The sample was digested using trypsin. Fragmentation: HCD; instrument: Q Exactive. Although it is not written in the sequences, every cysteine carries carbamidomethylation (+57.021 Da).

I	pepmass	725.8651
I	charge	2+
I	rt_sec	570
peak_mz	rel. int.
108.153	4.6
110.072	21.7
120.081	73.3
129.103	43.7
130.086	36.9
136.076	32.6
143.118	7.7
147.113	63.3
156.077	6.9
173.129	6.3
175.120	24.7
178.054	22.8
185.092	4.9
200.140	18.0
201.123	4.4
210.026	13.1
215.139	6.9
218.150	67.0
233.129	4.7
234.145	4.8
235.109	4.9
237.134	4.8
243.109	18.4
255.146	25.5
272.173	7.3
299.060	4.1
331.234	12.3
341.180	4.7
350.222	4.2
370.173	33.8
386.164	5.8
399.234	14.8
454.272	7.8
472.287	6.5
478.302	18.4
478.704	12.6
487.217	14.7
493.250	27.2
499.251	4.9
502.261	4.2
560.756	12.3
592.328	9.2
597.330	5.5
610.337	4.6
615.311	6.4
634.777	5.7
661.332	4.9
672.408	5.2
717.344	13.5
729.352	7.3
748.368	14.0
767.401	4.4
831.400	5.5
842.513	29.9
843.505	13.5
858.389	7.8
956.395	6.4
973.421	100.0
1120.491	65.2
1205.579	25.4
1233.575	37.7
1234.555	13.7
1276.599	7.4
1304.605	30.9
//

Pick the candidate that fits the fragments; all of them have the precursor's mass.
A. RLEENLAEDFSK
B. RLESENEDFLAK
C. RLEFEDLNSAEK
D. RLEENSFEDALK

Answer: B
Count of matched b and y ions: 4 for A, 13 for B, 3 for C and 7 for D.

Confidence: confident
Annotated peaks: [(120.08, "imm(F)"), (129.10, "y1-H2O"), (130.09, "y1-NH3"), (147.11, "y1"), (200.14, "y2-H2O"), (201.12, "y2-NH3"), (218.15, "y2"), (331.23, "y3"), (399.23, "b3"), (478.30, "y4"), (478.70, "b8-NH3++"), (487.22, "b8++"), (615.31, "b5"), (717.34, "p-NH3++"), (729.35, "b6"), (858.39, "b7"), (956.40, "b8-NH3"), (973.42, "b8"), (1120.49, "b9"), (1205.58, "a10"), (1233.58, "b10"), (1276.60, "y11-H2O"), (1304.61, "b11")]